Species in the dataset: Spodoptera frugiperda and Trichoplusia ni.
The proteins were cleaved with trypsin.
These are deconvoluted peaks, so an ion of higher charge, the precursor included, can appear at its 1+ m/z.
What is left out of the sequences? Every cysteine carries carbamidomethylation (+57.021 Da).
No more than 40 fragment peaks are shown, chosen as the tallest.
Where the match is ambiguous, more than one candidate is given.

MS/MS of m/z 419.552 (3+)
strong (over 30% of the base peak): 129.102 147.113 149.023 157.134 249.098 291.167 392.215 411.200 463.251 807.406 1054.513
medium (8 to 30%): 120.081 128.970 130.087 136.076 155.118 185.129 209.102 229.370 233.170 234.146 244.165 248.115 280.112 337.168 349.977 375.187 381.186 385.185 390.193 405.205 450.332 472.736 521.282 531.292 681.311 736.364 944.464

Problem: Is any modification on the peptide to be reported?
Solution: No, there is none to report.

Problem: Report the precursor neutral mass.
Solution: Taking the proton mass 1.00728 off the m/z and then multiplying by 3 gives 1255.634 Da.

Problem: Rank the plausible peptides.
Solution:
* ALQHACIATGSK - 99%

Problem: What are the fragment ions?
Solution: a2 157.134 | y4 392.215 | y5 463.251 | y10-H2O 1054.513 | y8 807.406 | y1-H2O 129.102 | y3 291.167 | y1 147.113 | y9++ 472.736 | b6 681.311 | y4-NH3 375.187 | y7 736.364 | y2 234.146 | HA internal 209.102 | b5 521.282 | b2 185.129 | y9 944.464 | y1-NH3 130.087

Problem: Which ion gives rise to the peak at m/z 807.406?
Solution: Assignment for m/z 807.406: y8, i.e. the last 8 residues (ACIATGSK), charge 1+.